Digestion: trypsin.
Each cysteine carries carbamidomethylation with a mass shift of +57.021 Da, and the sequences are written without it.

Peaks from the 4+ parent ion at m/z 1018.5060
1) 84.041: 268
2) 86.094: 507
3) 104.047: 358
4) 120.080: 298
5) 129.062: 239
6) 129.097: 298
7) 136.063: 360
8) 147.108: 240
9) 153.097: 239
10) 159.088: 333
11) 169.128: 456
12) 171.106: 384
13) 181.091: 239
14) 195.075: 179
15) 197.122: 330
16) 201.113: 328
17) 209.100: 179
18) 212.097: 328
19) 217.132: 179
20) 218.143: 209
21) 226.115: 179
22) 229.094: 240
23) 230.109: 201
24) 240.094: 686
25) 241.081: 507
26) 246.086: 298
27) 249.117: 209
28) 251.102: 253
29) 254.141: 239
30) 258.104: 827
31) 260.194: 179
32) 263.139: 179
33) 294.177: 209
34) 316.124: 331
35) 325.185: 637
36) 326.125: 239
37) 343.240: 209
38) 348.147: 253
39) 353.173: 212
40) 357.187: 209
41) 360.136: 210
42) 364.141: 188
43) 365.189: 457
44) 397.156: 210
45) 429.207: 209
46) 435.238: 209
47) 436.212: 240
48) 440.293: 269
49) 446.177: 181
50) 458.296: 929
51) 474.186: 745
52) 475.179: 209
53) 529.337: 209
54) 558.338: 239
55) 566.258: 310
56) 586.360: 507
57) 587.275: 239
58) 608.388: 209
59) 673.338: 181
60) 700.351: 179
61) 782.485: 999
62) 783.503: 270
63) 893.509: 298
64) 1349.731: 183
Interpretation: YSMPVPMMNIINGGEHADNNVDIQEFMIQPVGAPTLK
Match confidence: 60%
Could also be: another sequence or form - 40%
Observed mass: 4069.995 Da
Ions assigned: y1 (147.108), y2 (260.194), y4 (458.296), y5 (529.337), y6 (586.360), y8 (782.485), b2 (251.102), y3-H2O (343.240), y4-H2O (440.293), y9-NH3 (893.509), b3-H2O (364.141), internal-GAP (226.115), internal-NGG (229.094), internal-PVP (294.177), internal-QPV (325.185), internal-PMM (360.136), internal-PMMN (474.186), internal-PMMNI (587.275), internal-PMMNII (700.351), imm. E-H2O (84.041), imm. L/I (86.094), imm. F (120.080)